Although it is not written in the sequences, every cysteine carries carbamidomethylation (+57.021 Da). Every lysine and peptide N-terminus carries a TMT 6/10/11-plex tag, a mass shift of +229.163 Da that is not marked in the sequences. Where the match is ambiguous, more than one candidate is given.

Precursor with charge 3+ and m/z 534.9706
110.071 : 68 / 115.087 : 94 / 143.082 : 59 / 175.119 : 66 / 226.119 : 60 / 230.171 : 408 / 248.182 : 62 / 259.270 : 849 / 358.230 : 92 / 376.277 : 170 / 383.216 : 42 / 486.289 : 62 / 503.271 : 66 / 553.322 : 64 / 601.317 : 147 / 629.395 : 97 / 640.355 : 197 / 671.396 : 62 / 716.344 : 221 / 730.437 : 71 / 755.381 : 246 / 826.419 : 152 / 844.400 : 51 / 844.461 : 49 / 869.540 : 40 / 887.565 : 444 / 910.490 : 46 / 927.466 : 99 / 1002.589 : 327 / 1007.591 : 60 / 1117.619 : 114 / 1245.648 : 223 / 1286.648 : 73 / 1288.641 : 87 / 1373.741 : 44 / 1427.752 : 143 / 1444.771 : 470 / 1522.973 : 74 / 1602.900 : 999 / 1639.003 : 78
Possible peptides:
#1 QQN(+0.98)DQLNRK - very high
Chemical formula: C61[13C]8H117N19[15N]2O22; Theoretical neutral mass: 1601.8891 Da; Bonds covered: 6 of 8; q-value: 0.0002; Order not fixed by the main ion series: L6-R8
Assignments: {"whole tag": 230.17, "b1+": 358.23, "y1+": 376.28, "b2+": 486.29, "b3+": 601.32, "y3-NH3+": 629.40, "b4+": 716.34, "b5+": 844.40, "y5+": 887.57, "y6+": 1002.59, "y7+": 1117.62, "prec+": 1602.90}

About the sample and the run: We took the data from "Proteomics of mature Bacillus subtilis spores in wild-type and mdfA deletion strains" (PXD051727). Source organism: Bacillus subtilis PY79. Experimental condition: strain: PY79; material: mature spores; extract: high pH reversed-phase peptide fraction; fraction: 3. Digestion: trypsin. Instrument for these spectra: Orbitrap Fusion.